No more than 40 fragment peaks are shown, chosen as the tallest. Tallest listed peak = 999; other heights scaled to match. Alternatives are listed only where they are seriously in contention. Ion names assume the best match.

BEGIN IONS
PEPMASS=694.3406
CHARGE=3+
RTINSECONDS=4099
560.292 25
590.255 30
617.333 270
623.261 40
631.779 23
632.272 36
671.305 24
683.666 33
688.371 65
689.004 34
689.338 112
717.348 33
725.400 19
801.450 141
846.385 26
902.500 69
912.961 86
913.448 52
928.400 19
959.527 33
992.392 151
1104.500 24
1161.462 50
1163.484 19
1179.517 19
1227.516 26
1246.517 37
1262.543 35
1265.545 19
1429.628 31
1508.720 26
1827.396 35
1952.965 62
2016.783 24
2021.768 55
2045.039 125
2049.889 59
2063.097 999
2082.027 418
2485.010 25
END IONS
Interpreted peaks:
590.255 b10^2
617.333 y6
631.779 b11-H2O^2
632.272 b11-NH3^2
688.371 y7
801.450 y8
846.385 b7
902.500 y9
912.961 y17^2
959.527 y10
992.392 b8-NH3
1104.500 b9-H2O
1179.517 b10
1262.543 b11-H2O
1952.965 y18
Matches:
- QQGFDRNM[Dioxidation]LGTLAGANSLR | tentative, 40%

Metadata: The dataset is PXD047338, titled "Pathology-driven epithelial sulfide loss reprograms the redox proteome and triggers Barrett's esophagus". The sample comes from Homo sapiens. Biopsies lysed in HEN buffer with NBF-Cl; persulfidated proteins enriched (dimedone-based switch) or total proteome after methanol/chloroform precipitation; trypsin digestion, HLB desalting; nanoLC C18 gradient, timsTOF Pro 2 PASEF DDA; PEAKS Online. Experimental condition: material: esophageal biopsy. Protein cleavage by trypsin. Instrument for these spectra: timsTOF Pro 2.